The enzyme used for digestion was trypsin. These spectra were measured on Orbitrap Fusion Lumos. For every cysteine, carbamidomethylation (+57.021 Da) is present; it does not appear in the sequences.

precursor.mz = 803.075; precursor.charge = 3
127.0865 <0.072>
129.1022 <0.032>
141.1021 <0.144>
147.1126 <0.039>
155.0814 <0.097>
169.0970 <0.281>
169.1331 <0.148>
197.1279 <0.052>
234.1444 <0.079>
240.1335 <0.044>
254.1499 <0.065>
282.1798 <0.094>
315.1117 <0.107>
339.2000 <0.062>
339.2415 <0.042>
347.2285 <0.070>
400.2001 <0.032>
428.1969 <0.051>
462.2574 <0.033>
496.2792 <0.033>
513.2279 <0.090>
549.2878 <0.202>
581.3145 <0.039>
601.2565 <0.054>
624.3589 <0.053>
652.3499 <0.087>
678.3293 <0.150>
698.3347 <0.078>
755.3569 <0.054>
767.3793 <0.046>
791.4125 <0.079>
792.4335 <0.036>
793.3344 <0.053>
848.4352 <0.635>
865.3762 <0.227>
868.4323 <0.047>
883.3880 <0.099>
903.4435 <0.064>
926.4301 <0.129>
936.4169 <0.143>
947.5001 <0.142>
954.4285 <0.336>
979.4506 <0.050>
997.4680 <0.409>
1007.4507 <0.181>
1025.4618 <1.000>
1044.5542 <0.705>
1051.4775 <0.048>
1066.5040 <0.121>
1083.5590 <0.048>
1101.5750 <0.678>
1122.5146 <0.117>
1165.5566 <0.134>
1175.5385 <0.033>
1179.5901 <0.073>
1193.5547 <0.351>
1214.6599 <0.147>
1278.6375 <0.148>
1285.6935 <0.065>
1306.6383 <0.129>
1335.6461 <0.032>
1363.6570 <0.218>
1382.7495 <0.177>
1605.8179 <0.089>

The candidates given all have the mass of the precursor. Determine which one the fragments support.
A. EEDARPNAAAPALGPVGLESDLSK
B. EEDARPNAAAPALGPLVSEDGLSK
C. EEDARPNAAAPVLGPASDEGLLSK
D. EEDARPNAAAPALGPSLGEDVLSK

Answer A: EEDARPNAAAPALGPVGLESDLSK. b and y ions with a match: 22 for A, 18 for B, 12 for C and 18 for D.

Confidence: 0.99
Fragment annotation: b_10 at 1025.4618, y_10 at 1044.5542, y_11 at 1101.5750, y_8 at 848.4352, a_10 at 997.4680, b_12 at 1193.5547, b_9 at 954.4285, int AP at 169.0970, b_8-H2O at 865.3762, b_14 at 1363.6570, y_5 at 549.2878, b_10-H2O at 1007.4507, y_14 at 1382.7495, y_6 at 678.3293, a_13 at 1278.6375, int PV-CO at 169.1331, y_12 at 1214.6599, int AP-CO at 141.1021, b_9-H2O at 936.4169, y_9 at 947.5001, a_12 at 1165.5566, b_13 at 1306.6383, a_9 at 926.4301, b_11 at 1122.5146, b_8 at 883.3880, int GP at 155.0814, int PAL at 282.1798, y_7 at 791.4125, y_2 at 234.1444, int GP-CO at 127.0865, y_3 at 347.2285, y_13 at 1285.6935, int GPV at 254.1499, int PALG at 339.2000, b_5 at 601.2565, int PV at 197.1279, y_11-H2O at 1083.5590, int AAP at 240.1335, y_1 at 147.1126, int PVGLE at 496.2792, y_4 at 462.2574, b_12-H2O at 1175.5385, y_1-H2O at 129.1022